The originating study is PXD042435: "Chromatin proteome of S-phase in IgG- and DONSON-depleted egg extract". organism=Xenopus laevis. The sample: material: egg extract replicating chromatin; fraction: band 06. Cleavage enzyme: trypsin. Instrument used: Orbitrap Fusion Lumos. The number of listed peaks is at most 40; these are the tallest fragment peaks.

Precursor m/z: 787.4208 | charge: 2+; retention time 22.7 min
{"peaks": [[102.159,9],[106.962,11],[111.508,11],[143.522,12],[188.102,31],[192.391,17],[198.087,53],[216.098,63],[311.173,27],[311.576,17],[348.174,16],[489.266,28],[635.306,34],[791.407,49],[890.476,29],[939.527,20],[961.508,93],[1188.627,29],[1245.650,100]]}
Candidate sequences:
#1 NTIGNIAVRPGLEGY | confident
Backbone bonds with an ion: 7 of 14; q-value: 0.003; Measured neutral mass: 1572.827 Da; Termini: one end was not made by the enzyme
Peak identities: 635.306 -> y6 | 791.407 -> y7 | 890.476 -> y8 | 961.508 -> y9 | 1188.627 -> y11 | 1245.650 -> y12 | 216.098 -> b2 | 939.527 -> b9 | 198.087 -> b2-H2O | 311.173 -> b3-H2O | 188.102 -> a2